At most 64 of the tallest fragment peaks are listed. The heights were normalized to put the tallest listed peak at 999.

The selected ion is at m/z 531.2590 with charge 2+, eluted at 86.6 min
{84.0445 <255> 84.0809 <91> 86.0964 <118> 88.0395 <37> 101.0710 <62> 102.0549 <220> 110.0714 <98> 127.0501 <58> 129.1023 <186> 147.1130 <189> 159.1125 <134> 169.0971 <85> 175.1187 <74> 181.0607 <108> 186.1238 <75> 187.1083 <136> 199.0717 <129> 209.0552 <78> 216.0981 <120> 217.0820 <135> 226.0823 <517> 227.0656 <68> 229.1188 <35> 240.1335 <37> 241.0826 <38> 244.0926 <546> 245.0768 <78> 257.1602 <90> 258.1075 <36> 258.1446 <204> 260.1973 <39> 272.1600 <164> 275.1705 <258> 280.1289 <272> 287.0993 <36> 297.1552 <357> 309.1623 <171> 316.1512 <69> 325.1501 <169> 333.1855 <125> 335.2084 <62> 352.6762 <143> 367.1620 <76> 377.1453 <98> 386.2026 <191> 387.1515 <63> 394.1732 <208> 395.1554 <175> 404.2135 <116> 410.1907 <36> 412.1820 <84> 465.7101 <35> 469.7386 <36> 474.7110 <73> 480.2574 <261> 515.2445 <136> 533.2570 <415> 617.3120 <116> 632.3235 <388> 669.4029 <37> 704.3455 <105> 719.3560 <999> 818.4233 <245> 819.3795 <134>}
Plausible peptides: {"ENVSVEEQK": "very strong, 99%"}
Molecular formula: C43H72N12O19; Precursor mass error: -0.2 ppm; Bond coverage: 7 of 8
Peaks accounted for: 719.3560 -> y6 | 244.0926 -> b2 | 226.0823 -> b2-H2O | 533.2570 -> y4 | 632.3235 -> y5 | 275.1705 -> y2 | 84.0445 -> Imm-E-H2O | 818.4233 -> y7 | 102.0549 -> a1 | 258.1446 -> y2-NH3 | 386.2026 -> y3-H2O | 147.1130 -> y1 | 129.1023 -> y1-H2O | 325.1501 -> b3-H2O | 187.1083 -> internal VS | 515.2445 -> y4-H2O | 159.1125 -> internal VS-CO | 216.0981 -> a2 | 404.2135 -> y3 | 84.0809 -> Imm-K-NH3 | 257.1602 -> y2-H2O | 169.0971 -> internal VS-H2O | 412.1820 -> b4-H2O | 316.1512 -> internal SVE | 227.0656 -> b2-NH3 | 387.1515 -> internal EEQ | 101.0710 -> Imm-Q | 258.1075 -> internal EQ | 229.1188 -> internal VE
Probably co-isolated: DEDSHFASR [z=2] - 175.1187 -> y1 | 245.0768 -> b2 | 333.1855 -> y3 | 480.2574 -> y4 | 617.3120 -> y5 | 704.3455 -> y6

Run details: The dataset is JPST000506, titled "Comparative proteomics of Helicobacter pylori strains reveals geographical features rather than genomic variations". The sample: organism: Helicobacter pylori. Peptides were generated by digestion with trypsin.